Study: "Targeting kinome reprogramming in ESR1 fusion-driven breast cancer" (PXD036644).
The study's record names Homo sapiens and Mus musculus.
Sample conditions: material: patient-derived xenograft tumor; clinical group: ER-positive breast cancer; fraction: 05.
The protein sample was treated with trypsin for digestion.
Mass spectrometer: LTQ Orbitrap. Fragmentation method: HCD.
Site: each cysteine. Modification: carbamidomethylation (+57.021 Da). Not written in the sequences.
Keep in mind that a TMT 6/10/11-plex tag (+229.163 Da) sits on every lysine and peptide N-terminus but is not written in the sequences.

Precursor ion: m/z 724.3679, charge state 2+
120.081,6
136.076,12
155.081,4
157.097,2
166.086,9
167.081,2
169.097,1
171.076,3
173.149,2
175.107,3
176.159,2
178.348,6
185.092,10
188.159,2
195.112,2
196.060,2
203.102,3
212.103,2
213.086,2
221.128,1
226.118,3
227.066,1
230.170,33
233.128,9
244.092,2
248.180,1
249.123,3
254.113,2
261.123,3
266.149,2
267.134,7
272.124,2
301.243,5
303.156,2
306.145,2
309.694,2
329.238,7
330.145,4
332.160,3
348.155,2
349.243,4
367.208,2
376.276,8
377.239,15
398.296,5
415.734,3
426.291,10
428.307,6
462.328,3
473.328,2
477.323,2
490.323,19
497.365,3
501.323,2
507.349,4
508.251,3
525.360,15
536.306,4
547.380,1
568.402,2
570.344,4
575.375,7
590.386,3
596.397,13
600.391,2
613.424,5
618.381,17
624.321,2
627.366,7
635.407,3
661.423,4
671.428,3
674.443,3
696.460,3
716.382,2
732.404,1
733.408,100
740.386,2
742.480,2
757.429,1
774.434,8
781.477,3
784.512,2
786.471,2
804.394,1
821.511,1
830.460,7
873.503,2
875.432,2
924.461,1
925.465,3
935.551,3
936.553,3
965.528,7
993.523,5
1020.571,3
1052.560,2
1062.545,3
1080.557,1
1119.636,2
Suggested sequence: FLQDPYSTTF (confidence 99%)
Chemical formula: C66[13C]4H99N12[15N]O20
Monoisotopic mass: 1446.7234 Da
Explained intensity: 56%
Cleavages seen: 9 of 9
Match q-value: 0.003
Observed mass: 1446.721 Da
Termini: one end was not made by the enzyme
Order taken from the database: none
Assigned peaks: 733.408: b4+, 230.170: intact tag, 490.323: b2+, 618.381: b3+, 377.239: b1+, 136.076: Imm-Y, 185.092: internal DP-CO, 233.128: internal PY-CO, 166.086: y1+, 965.528: a6+, 267.134: y2+, 830.460: b5+, 120.081: Imm-F, 993.523: b6+, 330.145: internal PYS-H2O, 349.243: a1+, 1062.545: b7-H2O+, 462.328: a2+, 175.107: internal TT-CO, 590.386: a3+, 249.123: y2-H2O+, 261.123: internal PY, 203.102: internal TT, 716.382: b4-NH3+, 348.155: internal PYS, 1052.560: a7+, 244.092: internal QD, 213.086: internal DP, 1080.557: b7+